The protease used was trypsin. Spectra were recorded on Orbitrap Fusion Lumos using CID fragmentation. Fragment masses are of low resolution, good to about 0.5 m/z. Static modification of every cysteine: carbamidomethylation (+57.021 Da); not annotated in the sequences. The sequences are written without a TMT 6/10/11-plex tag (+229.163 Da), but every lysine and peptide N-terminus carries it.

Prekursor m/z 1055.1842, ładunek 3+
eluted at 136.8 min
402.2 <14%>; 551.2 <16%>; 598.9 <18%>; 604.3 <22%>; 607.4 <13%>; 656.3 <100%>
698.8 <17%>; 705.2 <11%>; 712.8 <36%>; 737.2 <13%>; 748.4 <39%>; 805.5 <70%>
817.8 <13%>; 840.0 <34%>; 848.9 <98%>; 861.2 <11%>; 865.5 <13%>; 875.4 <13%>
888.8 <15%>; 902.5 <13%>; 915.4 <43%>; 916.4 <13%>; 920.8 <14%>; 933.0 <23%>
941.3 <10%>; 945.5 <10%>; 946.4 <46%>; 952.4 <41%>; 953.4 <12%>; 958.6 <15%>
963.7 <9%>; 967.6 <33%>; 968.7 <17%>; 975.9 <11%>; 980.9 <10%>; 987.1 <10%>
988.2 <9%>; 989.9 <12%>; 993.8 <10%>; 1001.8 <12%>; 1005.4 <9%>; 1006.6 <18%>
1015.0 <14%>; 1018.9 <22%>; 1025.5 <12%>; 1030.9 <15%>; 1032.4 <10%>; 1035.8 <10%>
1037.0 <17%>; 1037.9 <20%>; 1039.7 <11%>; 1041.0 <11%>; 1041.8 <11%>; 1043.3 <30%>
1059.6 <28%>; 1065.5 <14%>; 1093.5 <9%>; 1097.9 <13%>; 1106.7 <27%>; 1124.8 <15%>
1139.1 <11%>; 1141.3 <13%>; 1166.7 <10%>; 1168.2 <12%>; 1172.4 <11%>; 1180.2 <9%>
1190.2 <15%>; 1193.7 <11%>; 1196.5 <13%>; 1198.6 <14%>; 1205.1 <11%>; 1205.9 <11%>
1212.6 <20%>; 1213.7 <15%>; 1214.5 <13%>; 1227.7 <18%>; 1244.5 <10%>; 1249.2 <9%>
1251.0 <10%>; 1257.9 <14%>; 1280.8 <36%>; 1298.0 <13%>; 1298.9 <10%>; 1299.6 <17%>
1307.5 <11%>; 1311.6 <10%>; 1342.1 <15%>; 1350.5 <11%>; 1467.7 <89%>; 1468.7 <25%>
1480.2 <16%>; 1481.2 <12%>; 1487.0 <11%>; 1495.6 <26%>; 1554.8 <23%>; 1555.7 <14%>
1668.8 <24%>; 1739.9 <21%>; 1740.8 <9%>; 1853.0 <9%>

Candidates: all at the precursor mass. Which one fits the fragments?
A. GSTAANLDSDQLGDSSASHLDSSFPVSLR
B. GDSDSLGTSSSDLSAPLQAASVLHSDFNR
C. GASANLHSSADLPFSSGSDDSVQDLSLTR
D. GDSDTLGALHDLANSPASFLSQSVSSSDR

D = GDSDTLGALHDLANSPASFLSQSVSSSDR. The b and y ions that match come to 6 for A, 11 for B, 7 for C and 33 for D.

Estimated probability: 0.99
Fragment annotation:
* 656.3 = b11++
* 848.9 = b15++
* 1467.7 = y14
* 805.5 = b14++
* 946.4 = b8
* 952.4 = y9
* 748.4 = b13++
* 712.8 = b12++
* 1280.8 = y25++
* 840.0 = b15-H2O++
* 967.6 = b18-H2O++
* 1059.6 = b9
* 1106.7 = b20++
* 1468.7 = y14 iso1
* 1668.8 = y16
* 933.0 = b17++
* 1554.8 = y15
* 604.3 = b4
* 1739.9 = y17
* 1212.6 = y11
* 598.9 = b10++
* 1299.6 = y12
* 551.2 = y5
* 1213.7 = y11 iso1
* 1065.5 = y10
* 1555.7 = y15 iso1
* 1257.9 = b23++
* 402.2 = b2
* 737.2 = y7
* 865.5 = y8
* 1196.5 = b10
* 875.4 = b7
* 1141.3 = b21-H2O++
* 953.4 = y9 iso1
* 1307.5 = b24++
* 1311.6 = b11
* 1853.0 = y18
* 1740.8 = y17 iso1